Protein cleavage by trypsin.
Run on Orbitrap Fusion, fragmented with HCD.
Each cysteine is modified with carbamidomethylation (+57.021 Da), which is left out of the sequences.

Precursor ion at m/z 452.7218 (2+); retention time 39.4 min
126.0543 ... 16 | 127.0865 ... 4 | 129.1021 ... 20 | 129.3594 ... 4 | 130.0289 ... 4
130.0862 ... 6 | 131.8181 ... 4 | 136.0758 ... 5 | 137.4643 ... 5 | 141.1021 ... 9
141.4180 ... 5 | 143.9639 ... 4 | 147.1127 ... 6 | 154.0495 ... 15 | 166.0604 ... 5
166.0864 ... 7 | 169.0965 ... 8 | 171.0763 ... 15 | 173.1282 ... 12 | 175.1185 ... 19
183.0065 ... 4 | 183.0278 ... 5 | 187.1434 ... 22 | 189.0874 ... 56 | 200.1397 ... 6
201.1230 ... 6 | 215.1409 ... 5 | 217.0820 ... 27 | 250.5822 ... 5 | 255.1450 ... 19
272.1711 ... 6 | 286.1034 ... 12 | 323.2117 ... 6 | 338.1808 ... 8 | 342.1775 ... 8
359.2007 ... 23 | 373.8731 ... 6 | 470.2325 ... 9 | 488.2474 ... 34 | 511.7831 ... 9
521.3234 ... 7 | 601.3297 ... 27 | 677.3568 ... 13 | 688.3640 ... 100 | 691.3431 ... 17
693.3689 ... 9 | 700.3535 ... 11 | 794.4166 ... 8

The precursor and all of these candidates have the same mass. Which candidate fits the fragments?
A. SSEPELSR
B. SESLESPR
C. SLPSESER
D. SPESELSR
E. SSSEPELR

Choice B, SESLESPR. Matching b and y ions: 2 for A, 7 for B, 2 for C, 1 for D and 1 for E.

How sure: 99%
Ion assignments: 173.1282 is SL-CO internal, 175.1185 is y1, 189.0874 is a2, 201.1230 is SL internal, 217.0820 is b2, 255.1450 is y2-NH3, 272.1711 is y2, 286.1034 is b3-H2O, 342.1775 is y3-NH3, 359.2007 is y3, 470.2325 is y4-H2O, 488.2474 is y4, 601.3297 is y5, 688.3640 is y6